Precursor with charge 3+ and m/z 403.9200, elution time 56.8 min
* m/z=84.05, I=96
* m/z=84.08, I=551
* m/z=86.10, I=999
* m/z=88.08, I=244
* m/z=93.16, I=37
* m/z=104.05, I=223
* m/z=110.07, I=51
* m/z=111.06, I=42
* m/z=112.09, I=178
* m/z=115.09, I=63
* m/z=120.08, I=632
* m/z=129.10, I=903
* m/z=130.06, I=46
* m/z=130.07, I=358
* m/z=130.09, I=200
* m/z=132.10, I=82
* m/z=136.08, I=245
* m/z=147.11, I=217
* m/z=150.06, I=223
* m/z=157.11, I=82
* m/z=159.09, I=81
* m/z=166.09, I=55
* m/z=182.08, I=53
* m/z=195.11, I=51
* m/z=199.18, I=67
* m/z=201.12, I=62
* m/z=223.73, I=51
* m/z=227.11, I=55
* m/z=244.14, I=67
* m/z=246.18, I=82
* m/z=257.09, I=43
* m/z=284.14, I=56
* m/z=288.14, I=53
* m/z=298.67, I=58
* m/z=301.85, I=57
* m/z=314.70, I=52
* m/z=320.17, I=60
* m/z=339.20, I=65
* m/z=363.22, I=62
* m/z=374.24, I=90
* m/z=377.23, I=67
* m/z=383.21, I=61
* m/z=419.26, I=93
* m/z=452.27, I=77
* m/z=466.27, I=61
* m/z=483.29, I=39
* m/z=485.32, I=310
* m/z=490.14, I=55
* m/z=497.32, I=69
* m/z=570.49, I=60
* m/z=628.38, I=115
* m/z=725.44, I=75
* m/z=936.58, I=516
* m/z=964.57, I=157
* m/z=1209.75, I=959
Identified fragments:
m/z 147.11: y1 +K
m/z 246.18: y2 +V
m/z 628.38: y5 +PWV
m/z 725.44: y6 +P
m/z 363.22: y6^2
m/z 244.14: b2 +SR
m/z 485.32: b4 +IK
m/z 964.57: b8
m/z 129.10: y1-H2O
m/z 130.09: y1-NH3
m/z 227.11: b2-NH3
m/z 936.58: a8
m/z 1209.75: precursor
m/z 383.21: PWV internal
m/z 84.08: immonium K-NH3
m/z 86.10: immonium L/I
m/z 112.09: immonium R-NH3
m/z 159.09: immonium W
Putative peptide: SRIKPPWVVK
Confidence: 0.99
Mods: none | Calculated monoisotopic mass: 1208.7394 Da | Matched intensity: 59% | Backbone bonds with an ion: 5 of 9 | Organism: Homo sapiens

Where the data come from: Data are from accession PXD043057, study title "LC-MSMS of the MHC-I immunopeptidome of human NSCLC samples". Organism of origin: Homo sapiens. Conditions of this sample: material: lung tumor tissue; clinical group: non-small cell lung carcinoma; extract: MHC class I immunoprecipitation (W6/32), eluted peptides. Enzyme: none (no digestion step). These spectra were measured on orbitrap.